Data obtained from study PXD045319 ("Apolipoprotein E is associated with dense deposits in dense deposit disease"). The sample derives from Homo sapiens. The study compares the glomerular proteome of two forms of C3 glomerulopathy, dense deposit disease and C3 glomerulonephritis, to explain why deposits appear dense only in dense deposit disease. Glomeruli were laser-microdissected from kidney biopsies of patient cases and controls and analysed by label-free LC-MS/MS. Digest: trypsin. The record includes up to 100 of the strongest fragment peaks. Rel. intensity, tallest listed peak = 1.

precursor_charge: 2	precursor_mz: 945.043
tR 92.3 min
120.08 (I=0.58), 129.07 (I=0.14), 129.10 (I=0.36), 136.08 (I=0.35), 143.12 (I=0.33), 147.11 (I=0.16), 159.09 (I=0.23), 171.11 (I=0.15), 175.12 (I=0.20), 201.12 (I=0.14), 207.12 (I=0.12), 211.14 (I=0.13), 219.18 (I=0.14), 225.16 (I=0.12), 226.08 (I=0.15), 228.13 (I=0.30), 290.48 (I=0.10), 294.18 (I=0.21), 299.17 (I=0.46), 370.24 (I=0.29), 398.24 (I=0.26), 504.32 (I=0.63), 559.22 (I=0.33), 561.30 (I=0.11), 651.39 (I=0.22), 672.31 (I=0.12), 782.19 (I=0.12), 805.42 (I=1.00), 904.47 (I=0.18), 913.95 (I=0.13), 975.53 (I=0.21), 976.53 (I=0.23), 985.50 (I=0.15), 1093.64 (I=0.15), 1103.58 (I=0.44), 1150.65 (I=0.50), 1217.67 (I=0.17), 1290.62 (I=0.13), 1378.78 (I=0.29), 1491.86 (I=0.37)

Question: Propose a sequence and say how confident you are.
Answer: AVAGVIDLGTVEIFPIFK [0.98]

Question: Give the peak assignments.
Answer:
y1 147.11
y2 294.18
y4 504.32
y5 651.39
y9 1093.64
y10 1150.65
y12 1378.78
y13 1491.86
b2 171.11
b4 299.17
b5 398.24
y1-18 129.10
a2 143.12
a5 370.24
internal AG 129.07
internal TV 201.12
internal PI 211.14
internal VAG 228.13
imm F 120.08

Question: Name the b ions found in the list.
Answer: b2, b4 and b5.

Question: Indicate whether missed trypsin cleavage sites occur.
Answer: Missed cleavages: none.